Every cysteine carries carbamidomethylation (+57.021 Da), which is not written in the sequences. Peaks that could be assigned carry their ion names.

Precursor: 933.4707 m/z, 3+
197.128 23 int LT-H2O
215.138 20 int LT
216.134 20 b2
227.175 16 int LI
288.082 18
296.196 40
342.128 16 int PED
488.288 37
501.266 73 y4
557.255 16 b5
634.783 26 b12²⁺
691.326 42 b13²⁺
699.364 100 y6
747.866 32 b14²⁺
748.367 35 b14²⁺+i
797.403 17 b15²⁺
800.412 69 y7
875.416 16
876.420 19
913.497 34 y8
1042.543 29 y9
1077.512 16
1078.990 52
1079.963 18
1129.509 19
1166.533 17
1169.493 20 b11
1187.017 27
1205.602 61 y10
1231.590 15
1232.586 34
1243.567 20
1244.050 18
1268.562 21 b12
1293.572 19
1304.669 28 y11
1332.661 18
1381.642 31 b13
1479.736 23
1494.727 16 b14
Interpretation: SKPEDPPSDTDVLIVYELTPTPEQK, probability 99%
Mods: none
Elemental formula: C124H196N28O45
Precursor mass error: -0.2 ppm
Matched intensity: 64%
Bonds covered: 12 of 24
Precursor neutral mass: 2797.390 Da
Order not shown by the fragments: S1-K2, P3-D5, P6-D11, P20-T21, P22-K25

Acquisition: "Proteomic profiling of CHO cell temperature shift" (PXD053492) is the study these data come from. The specimen is from Cricetulus griseus. Sample conditions: strain: CHO-K1 (monoclonal antibody producing); material: cells; medium: SFM-II; treatment: temperature shift to 31 °C. Peptides were generated by digestion with trypsin. Acquired on Orbitrap Eclipse with HCD.